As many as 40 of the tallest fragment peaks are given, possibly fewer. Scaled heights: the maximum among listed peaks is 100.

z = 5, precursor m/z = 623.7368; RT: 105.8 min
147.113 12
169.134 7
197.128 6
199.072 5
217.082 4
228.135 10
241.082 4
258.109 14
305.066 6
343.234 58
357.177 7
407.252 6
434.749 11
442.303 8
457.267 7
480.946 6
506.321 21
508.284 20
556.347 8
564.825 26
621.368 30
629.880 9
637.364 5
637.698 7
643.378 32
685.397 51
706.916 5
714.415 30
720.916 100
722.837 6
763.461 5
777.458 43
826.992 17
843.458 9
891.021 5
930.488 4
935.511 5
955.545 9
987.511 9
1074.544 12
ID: RHLVPGAHFLLQALVQEMSGSEASNVPVK
Confidence: confident, 99%
Modified residues: none
Monoisotopic mass: 3113.6444 Da
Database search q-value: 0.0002
Neutral mass: 3113.648 Da
Order not fixed by the main ion series: R1-L3, P5-H8, P27-V28
Peak identities:
y1 147.113
int. VP-CO 169.134
int. VP 197.128
int. SE-H2O 199.072
int. SE 217.082
int. VQ 228.135
int. QE 258.109
y3 343.234
int. VQE 357.177
b3 407.252
b8^2 434.749
y4 442.303
b12^3 457.267
b13^3 480.946
b4 506.321
b9^2 508.284
y5 556.347
b10^2 564.825
b11^2 621.368
b17^3 637.364
b17^3 M+1 637.698
y6 643.378
b12^2 685.397
y7 714.415
b13^2 720.916
y14-H2O^2 722.837
b14^2 777.458
b15^2 826.992
y8 843.458
b16^2 891.021
y9 930.488
b17^2 955.545
y10 987.511
y11 1074.544

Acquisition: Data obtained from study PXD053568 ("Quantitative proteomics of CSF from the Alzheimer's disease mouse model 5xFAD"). Sample species: Mus musculus. The digesting enzyme was trypsin. Spectra from Q Exactive HF, fragmentation method HCD.